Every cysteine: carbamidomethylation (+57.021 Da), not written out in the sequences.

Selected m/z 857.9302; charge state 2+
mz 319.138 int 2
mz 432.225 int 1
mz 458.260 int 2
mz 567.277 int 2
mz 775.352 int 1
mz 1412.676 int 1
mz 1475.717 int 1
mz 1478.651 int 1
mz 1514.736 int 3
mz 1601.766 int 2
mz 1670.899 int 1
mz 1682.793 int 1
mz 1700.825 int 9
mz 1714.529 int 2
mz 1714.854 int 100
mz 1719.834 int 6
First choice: ISKESEDFIVEQYK
How sure: strong
Modified residues: none
Monoisotopic mass: 1713.8461 Da
Matched intensity: 80%
Bond coverage: 4 of 13
Residues whose order the peaks leave open: K3-E4, S5-V10, E11-K14
Ions assigned:
458.26 b4
567.28 y4
1514.74 y12
1601.77 y13
1714.85 prec

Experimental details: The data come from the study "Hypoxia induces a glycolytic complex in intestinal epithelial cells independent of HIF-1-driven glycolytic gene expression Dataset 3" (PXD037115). The specimen is from Homo sapiens. Conditions of this sample: strain: Caco-2; material: cells. The protease here was trypsin. The instrument was Q Exactive. These are deconvoluted peaks, so an ion of higher charge, the precursor included, can appear at its 1+ m/z.